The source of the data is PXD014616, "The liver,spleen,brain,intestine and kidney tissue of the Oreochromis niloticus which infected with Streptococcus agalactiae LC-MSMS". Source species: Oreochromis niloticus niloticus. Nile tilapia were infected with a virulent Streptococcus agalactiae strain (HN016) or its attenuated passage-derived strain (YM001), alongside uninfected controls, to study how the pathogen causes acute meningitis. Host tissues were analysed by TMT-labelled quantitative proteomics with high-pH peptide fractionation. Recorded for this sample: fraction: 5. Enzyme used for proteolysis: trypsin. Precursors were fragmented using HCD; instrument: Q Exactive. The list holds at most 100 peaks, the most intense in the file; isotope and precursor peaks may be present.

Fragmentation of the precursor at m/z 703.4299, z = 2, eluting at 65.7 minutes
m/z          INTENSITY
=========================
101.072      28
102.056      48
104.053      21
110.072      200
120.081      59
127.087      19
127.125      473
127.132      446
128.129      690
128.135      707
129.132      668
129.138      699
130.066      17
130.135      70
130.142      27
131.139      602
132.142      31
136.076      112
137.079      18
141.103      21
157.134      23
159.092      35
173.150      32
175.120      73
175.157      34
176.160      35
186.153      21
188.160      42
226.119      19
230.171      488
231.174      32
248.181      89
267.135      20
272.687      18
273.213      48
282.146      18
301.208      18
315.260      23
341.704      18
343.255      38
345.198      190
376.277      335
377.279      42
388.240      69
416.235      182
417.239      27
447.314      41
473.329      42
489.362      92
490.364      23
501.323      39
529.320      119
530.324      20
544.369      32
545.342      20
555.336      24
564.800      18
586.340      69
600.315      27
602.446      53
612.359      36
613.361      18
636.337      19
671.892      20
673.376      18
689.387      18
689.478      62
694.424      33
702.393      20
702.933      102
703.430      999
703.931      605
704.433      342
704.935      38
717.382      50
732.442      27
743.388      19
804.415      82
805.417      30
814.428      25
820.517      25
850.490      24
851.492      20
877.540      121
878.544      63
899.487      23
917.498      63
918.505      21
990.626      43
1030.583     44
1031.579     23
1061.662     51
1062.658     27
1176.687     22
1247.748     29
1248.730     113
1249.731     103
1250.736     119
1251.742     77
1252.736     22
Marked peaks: 104.053 -> immonium M | 127.125 -> tag reporter | 127.132 -> tag reporter | 128.129 -> tag reporter | 128.135 -> tag reporter | 129.132 -> tag reporter | 129.138 -> tag reporter | 130.135 -> tag reporter | 130.142 -> tag reporter | 131.139 -> tag reporter | 132.142 -> tag reporter iso1 | 230.171 -> intact tag | 231.174 -> intact tag iso1 | 345.198 -> b(1) | 376.277 -> y(1) | 377.279 -> y(1) iso1 | 388.240 -> a(2) | 416.235 -> b(2) | 417.239 -> b(2) iso1 | 489.362 -> y(2) | 490.364 -> y(2) iso1 | 501.323 -> a(3) | 529.320 -> b(3) | 530.324 -> b(3) iso1 | 586.340 -> b(4) | 602.446 -> y(3) | 689.387 -> a(5) | 689.478 -> y(4) | 694.424 -> parent-H2O++ | 703.430 -> parent++ | 703.931 -> parent++ iso1 | 704.433 -> parent++ iso2 | 704.935 -> parent++ iso3 | 717.382 -> b(5) | 804.415 -> b(6) | 805.417 -> b(6) iso1 | 820.517 -> y(5) | 877.540 -> y(6) | 878.544 -> y(6) iso1 | 899.487 -> b(7)-H2O | 917.498 -> b(7) | 918.505 -> b(7) iso1 | 990.626 -> y(7) | 1030.583 -> b(8) | 1031.579 -> b(8) iso1 | 1061.662 -> y(8) | 1062.658 -> y(8) iso1
Potential peptides:
  (tmt)-DAIGMSLIK(tmt) (99%)
Chemical formula: C57[13C]8H114N12[15N]2O17S; Theoretical neutral mass: 1404.8416 Da; Precursor error: +2.6 ppm; Backbone bonds with an ion: 8 of 8